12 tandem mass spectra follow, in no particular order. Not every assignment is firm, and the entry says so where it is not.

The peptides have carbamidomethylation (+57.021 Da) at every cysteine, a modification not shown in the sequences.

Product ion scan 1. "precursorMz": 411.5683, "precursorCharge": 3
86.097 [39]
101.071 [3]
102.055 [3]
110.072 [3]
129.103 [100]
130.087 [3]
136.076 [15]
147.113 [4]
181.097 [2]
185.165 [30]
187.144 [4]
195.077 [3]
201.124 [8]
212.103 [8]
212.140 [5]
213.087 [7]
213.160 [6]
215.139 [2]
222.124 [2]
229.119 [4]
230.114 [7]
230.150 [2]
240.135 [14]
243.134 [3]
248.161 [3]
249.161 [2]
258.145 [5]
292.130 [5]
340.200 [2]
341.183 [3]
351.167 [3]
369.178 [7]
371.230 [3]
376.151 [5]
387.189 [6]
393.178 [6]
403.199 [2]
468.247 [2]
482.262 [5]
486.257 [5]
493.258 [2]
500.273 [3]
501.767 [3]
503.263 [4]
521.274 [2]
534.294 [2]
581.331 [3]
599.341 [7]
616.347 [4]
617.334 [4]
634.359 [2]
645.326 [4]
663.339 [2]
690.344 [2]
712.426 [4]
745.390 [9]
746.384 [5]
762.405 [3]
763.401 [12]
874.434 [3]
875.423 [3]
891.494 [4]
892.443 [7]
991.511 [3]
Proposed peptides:
#1 KLEN(+0.98)MKLN(+0.98)LK (98%)
Cleavages seen: 5 of 9
Interpreted peaks:
ion	m/z
y1-H2O+	129.103
immonium L/I	86.097
b6+	745.390
b6+ 13C	746.384
b4+	486.257
y1+	147.113
immonium E	102.055
y8+	991.511
b3+	371.230
y1-NH3+	130.087
b4-H2O+	468.247

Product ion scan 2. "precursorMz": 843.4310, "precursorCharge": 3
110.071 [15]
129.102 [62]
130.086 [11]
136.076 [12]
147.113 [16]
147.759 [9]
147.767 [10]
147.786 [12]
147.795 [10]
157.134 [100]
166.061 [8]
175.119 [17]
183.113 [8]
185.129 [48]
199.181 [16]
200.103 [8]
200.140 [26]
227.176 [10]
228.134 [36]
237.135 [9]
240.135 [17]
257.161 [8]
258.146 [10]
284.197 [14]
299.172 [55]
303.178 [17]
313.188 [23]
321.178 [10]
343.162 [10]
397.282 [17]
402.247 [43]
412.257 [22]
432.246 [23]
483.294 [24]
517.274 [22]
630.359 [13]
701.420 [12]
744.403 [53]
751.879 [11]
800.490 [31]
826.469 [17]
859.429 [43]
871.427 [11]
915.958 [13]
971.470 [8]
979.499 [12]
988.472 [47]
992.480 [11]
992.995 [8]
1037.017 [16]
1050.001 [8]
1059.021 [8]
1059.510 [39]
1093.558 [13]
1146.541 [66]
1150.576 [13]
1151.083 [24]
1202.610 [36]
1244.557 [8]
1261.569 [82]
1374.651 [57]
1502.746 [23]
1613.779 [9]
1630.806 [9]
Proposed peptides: none found

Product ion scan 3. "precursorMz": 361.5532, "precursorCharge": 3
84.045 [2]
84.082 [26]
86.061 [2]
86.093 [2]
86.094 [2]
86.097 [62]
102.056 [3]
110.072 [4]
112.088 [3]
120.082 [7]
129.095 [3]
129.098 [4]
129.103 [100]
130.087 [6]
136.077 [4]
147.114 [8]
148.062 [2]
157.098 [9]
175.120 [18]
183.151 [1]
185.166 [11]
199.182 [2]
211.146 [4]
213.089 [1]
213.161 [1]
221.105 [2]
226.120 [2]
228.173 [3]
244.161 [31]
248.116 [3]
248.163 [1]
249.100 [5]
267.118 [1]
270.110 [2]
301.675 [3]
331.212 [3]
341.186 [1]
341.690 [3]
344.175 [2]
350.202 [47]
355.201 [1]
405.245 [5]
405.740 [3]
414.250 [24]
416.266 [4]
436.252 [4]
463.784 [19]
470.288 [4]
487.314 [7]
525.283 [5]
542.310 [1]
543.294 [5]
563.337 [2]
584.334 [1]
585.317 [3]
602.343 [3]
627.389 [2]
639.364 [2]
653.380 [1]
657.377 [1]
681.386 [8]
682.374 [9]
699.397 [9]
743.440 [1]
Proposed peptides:
#1 (+42.01)-IVKPDGVRR with an M+1 precursor (90%)
Cleavages seen: 6 of 8
Interpreted peaks:
ion	m/z
int(GV-CO)	129.103
immonium L/I	86.097
y6++	350.202
y4++	244.161
immonium K-NH3	84.082
y7++	414.250
y8++	463.784
y1+	175.120
y6+	699.397
int(GV)	157.098
y6-NH3+	682.374
y6-H2O+	681.386
y4+	487.314
int(PDGVR)	525.283
y7-H2O++	405.245
y4-NH3+	470.288
int(VK)	228.173
immonium R-NH3	112.088
y5-NH3+	585.317
y5++	301.675
y5+	602.343
y7-NH3++	405.740
y6-NH3++	341.690
int(PDG)	270.110
int(PD)	213.089
int(KPD)	341.186
y5-H2O+	584.334

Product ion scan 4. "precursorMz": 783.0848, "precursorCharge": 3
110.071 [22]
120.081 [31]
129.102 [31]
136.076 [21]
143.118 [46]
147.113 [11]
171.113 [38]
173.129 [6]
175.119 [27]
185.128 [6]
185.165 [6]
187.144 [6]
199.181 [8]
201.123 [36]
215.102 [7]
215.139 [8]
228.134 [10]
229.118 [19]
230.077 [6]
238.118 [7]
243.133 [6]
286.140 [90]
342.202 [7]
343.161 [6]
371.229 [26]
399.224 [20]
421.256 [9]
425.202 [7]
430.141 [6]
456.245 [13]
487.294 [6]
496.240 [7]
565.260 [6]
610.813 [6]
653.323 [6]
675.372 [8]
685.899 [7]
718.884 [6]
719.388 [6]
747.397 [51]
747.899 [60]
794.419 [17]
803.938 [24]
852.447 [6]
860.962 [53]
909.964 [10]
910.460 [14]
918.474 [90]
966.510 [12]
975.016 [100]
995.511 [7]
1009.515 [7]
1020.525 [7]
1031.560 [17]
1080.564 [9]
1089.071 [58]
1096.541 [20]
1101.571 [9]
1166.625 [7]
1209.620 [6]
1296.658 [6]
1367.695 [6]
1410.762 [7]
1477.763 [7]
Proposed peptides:
#1 AVDIIN(+0.98)NLGSALQSRPFEFVR (95%)
Cleavages seen: 12 of 20
Interpreted peaks:
ion	m/z
y17++	975.016
y16++	918.474
b3+	286.140
y13++ 13C	747.899
y19++	1089.071
y15++	860.962
y13++	747.397
a2+	143.118
b2+	171.113
int(DI-CO)	201.123
immonium F	120.081
y1+	175.119
a4+	371.229
y14++	803.938
b4+	399.224
int(DI)	229.118
y18++	1031.560
y6+	794.419
y16-NH3++ 13C	910.460
int(IIN(+0.98)N)	456.245
y17-NH3++	966.510
int(NL)	228.134
y16-NH3++	909.964
y19-NH3++	1080.564
y3+	421.256
y11++	675.372
int(VD)	215.102
int(DII)	342.202
y8-NH3+	1020.525
int(N(+0.98)N)	230.077
y12++ 13C	719.388
y15-NH3++	852.447
int(AL)	185.128
int(IN(+0.98)N)	343.161
y12++	718.884

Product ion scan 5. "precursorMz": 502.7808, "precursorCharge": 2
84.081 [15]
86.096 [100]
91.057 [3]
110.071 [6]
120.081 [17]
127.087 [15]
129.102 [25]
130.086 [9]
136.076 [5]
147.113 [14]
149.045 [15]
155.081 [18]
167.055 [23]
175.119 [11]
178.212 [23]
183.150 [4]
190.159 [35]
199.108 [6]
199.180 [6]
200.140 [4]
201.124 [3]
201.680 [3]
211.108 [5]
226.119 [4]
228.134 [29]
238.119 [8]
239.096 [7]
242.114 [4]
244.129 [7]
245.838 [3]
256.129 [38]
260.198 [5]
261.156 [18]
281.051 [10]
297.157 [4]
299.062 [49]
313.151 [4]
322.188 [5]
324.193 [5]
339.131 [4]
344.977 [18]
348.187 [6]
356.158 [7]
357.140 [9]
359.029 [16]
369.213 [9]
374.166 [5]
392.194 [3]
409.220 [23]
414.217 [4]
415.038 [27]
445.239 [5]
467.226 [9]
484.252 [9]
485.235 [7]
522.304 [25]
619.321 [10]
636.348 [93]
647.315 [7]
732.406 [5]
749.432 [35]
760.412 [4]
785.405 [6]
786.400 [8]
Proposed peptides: not identified

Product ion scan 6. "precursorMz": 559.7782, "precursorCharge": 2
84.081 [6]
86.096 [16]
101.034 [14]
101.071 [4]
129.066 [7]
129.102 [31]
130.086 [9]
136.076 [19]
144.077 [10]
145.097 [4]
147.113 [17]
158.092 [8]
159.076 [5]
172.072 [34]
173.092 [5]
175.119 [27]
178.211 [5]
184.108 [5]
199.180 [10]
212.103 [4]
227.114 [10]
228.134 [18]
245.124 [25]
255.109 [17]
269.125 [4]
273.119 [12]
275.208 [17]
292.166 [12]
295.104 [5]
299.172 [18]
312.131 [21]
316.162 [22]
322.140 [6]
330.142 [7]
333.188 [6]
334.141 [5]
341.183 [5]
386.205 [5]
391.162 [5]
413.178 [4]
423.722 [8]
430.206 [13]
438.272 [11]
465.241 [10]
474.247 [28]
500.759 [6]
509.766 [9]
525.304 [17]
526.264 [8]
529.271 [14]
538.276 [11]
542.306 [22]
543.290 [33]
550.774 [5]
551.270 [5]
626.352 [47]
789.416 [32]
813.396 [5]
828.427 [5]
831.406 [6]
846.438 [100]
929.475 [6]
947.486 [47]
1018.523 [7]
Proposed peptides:
#1 (+42.01)-GATGYTSYKK with an M+1 precursor (90%)
Cleavages seen: 9 of 9
Interpreted peaks:
ion	m/z
y7+	846.438
y8+	947.486
y5+	626.352
y6+	789.416
y1-H2O+	129.102
y8++	474.247
immonium Y	136.076
y4+	525.304
y2+	275.208
y1+	147.113
int(YK)	292.166
y3+	438.272
y8-H2O++	465.241
y9++	509.766
y1-NH3+	130.086
y7++	423.722
y9+	1018.523
immonium K-NH3	84.081
y9-H2O++	500.759
int(TGY)	322.140
y8-H2O+	929.475
int(TG)	159.076
int(AT)	173.092
y7-H2O+	828.427
y6-H2O++	386.205
int(AT-CO)	145.097

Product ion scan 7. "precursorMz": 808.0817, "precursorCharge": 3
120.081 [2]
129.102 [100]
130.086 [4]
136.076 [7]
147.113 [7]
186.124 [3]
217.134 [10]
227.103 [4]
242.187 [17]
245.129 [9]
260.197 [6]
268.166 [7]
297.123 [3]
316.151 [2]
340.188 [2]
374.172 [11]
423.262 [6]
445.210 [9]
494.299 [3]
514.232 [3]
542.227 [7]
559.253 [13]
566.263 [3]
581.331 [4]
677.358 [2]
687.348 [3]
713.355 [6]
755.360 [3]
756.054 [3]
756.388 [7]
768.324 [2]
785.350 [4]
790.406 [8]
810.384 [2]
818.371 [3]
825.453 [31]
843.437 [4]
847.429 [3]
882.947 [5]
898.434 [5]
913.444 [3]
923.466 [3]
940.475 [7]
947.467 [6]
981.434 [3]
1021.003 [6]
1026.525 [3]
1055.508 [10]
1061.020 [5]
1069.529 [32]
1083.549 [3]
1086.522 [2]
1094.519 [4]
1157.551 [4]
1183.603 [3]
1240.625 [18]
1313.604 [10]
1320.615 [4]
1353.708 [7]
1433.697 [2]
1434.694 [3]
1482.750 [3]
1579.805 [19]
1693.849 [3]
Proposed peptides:
#1 (+42.01)-LKPFEANPELGKDDPFSAYIK with an M+1 precursor (99%)
Cleavages seen: 19 of 20
Interpreted peaks:
ion	m/z
y1-H2O+	129.102
y19++	1069.529
y7+	825.453
y14+	1579.805
y11+	1240.625
y2-H2O+	242.187
int(PFEAN)	559.253
int(PFE)	374.172
int(PF-CO)	217.134
y9+	1055.508
int(PF)	245.129
int(PFEA)	445.210
y14++	790.406
y12+	1353.708
y20+++ 13C	756.388
y1+	147.113
immonium Y	136.076
y8+	940.475
y2+	260.197
y18++	1021.003
y17++	947.467
y19+++	713.355
y3+	423.262
y16++	882.947
y19-NH3++	1061.020
int(PE)	227.103
y5+	581.331
y1-NH3+	130.086
y4+	494.299
b15+	1693.849
y10+	1183.603
int(PFSAY)	566.263
b15++	847.429
int(GK)	186.124
y20+++	756.054
y13+	1482.750
immonium F	120.081
int(PEL)	340.188
y12++	677.358

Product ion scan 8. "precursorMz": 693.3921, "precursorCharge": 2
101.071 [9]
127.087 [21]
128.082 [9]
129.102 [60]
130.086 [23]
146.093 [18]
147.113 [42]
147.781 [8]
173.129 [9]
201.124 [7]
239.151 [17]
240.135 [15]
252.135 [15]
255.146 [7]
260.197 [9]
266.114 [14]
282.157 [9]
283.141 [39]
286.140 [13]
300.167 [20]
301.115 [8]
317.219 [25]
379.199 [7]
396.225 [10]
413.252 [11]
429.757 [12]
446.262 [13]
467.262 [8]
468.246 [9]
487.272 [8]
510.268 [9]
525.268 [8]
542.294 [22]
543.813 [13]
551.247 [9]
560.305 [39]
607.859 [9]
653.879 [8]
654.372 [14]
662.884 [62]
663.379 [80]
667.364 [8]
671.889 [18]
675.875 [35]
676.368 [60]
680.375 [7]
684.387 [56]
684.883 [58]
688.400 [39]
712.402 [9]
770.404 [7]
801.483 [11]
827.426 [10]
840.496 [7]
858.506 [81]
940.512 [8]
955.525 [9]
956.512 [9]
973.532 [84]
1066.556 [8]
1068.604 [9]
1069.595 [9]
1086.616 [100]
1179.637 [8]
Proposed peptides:
#1 (+42.01)-Q(+0.98)KLDGLKNEGLK (90%)
Cleavages seen: 11 of 11
Interpreted peaks:
ion	m/z
y10+	1086.616
y9+	973.532
y8+	858.506
y1-H2O+	129.102
precursor-H2O++ 13C	684.883
precursor-H2O++	684.387
y1+	147.113
y5+	560.305
y6+	688.400
y3+	317.219
y1-NH3+	130.086
y5-H2O+	542.294
y4+	446.262
int(LDG)	286.140
y10++	543.813
y8++	429.757
int(GLKN)	413.252
y7+	801.483
y2+	260.197
y10-H2O+ 13C	1069.595
y9-H2O+	955.525
y9-NH3+	956.512
y10-H2O+	1068.604
y11++	607.859
y9++	487.272
b8+	940.512
int(NEG)	301.115
y8-H2O+	840.496

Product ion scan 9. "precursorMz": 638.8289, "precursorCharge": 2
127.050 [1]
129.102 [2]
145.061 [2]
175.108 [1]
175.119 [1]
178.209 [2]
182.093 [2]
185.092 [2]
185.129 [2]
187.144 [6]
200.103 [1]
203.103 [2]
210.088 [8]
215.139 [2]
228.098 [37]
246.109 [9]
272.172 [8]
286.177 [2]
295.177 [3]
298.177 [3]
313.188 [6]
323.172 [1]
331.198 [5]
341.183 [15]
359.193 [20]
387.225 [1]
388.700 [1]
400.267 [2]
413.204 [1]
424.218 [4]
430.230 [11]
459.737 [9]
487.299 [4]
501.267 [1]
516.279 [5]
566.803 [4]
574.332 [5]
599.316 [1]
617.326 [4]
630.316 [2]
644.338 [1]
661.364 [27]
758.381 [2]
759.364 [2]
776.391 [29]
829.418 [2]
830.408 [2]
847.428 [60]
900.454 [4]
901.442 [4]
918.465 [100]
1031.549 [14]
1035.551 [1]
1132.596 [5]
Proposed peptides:
#1 (+42.01)-TTIAADSSSKPR with an M+1 precursor (99%)
Cleavages seen: 11 of 11
Interpreted peaks:
ion	m/z
y9+	918.465
y8+	847.428
y7+	776.391
y6+	661.364
y10+	1031.549
y9++	459.737
y2+	272.172
int(SKP)	313.188
int(TI-CO)	187.144
y10++	516.279
y5+	574.332
y11+	1132.596
y9-H2O+	900.454
y11++	566.803
y8++	424.218
y9-NH3+	901.442
y4+	487.299
int(SKP-H2O)	295.177
int(TI)	215.139
y8-H2O+	829.418
int(IA)	185.129
y3+	400.267
y7-H2O+	758.381
y7-NH3+	759.364
int(TIA)	286.177
y8-NH3+	830.408
y7++	388.700
y6-NH3+	644.338
y1+	175.119

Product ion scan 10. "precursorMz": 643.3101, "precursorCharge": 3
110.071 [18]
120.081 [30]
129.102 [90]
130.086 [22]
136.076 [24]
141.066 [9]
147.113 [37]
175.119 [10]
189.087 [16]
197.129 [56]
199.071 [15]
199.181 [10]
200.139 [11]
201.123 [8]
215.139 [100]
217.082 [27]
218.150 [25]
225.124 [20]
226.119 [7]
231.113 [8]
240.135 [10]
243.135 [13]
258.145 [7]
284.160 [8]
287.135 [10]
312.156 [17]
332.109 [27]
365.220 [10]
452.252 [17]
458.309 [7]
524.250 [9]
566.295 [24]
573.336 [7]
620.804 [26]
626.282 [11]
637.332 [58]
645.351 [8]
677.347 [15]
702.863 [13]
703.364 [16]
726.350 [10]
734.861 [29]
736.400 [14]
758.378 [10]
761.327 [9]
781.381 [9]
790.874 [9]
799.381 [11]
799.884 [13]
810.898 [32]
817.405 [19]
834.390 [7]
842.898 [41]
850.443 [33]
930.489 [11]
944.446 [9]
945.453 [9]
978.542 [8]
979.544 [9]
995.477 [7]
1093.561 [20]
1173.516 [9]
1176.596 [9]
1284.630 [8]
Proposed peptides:
#1 ELSEDLM(+15.99)DKNVANSFAK with an M+1 precursor (99%)
Cleavages seen: 15 of 16
Interpreted peaks:
ion	m/z
a2+	215.139
y1-H2O+	129.102
y6+	637.332
y15++	842.898
y1+	147.113
y8+	850.443
y15-CH4SO++	810.898
immonium F	120.081
y13++	734.861
int(SE)	217.082
int(SED)	332.109
y11++	620.804
y2+	218.150
y5+	566.295
y1-NH3+	130.086
y10+	1093.561
b2-H2O+	225.124
y4+	452.252
b3-H2O+	312.156
int(SE-CO)	189.087
y13-CH4SO++ 13C	703.364
int(SE-H2O)	199.071
y12++	677.347
y7+	736.400
y13-CH4SO++	702.863
b2+	243.135
y14++ 13C	799.884
y14++	799.381
y2-H2O+	200.139
y3+	365.220
y13-NH3++	726.350
y14-NH3++	790.874
y9+ 13C	979.544
y11-CH4SO+	1176.596
b10-H2O+	1173.516
y12-CH4SO++	645.351
y9+	978.542
y2-NH3+	201.123
y15-NH3++	834.390

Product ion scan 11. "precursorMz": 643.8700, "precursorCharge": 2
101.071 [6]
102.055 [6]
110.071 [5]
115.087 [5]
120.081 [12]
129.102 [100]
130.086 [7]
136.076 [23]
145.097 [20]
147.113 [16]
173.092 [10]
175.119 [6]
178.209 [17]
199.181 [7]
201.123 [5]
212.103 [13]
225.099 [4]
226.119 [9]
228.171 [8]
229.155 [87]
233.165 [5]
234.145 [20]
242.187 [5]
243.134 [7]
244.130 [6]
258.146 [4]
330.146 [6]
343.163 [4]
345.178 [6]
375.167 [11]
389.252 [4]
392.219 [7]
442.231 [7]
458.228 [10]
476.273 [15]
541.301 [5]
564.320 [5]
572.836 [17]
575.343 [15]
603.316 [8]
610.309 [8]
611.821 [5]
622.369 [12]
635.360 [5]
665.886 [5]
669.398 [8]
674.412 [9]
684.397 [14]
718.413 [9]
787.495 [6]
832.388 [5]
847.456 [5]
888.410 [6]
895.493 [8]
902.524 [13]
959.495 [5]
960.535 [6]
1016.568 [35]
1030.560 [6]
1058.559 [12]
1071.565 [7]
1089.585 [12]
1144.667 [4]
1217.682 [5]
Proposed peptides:
#1 (+42.01)-VKNDLVVLESK with an M+1 precursor (90%)
Cleavages seen: 9 of 10
Interpreted peaks:
ion	m/z
y1-H2O+	129.102
y9+	1016.568
y2+	234.145
y10++	572.836
y1+	147.113
y4+	476.273
y5+	575.343
y8+	902.524
y6+	674.412
y1-NH3+	130.086
int(NDLV)	442.231
y7+	787.495
immonium E	102.055
y3-H2O+	345.178
a2+	242.187
y10-NH3++	564.320
y10+	1144.667
int(NDL)	343.163

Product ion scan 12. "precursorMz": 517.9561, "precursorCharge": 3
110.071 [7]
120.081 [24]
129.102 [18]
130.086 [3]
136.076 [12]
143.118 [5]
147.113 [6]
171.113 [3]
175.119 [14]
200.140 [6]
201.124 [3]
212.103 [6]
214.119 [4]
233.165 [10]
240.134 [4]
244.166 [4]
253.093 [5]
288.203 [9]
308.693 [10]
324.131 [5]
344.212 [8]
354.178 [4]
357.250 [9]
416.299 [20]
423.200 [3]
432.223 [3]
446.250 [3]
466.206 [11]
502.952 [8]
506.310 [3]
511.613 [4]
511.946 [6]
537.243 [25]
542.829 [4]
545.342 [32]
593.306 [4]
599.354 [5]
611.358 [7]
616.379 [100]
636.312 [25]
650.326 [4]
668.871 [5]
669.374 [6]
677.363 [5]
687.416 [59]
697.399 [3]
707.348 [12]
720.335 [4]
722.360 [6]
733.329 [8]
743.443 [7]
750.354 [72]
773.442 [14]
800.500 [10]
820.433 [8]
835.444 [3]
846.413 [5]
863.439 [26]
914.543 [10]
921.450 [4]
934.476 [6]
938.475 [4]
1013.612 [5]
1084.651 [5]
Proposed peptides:
#1 (+42.01)-GIDHAVNLAAEKIR with an M+3 precursor (99%)
Cleavages seen: 12 of 13
Interpreted peaks:
ion	m/z
y5+	616.379
y6+	687.416
y4+	545.342
y3+	416.299
y1+	175.119
y7+	800.500
y5++	308.693
y8+	914.543
y2+	288.203
y6++	344.212
y11++	611.358
immonium H	110.071
y3-NH3++	200.140
y12++ 13C	669.374
int(DH)	253.093
int(AV-CO)	143.118
y5-NH3+	599.354
int(DHA)	324.131
y12++	668.871
y9+	1013.612
y10+	1084.651
int(VN)	214.119
y10++	542.829
int(DHAV)	423.200
y12+++	446.250
int(AV)	171.113

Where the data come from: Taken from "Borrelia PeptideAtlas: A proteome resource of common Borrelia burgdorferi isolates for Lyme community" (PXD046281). The sample under study is from Borreliella burgdorferi. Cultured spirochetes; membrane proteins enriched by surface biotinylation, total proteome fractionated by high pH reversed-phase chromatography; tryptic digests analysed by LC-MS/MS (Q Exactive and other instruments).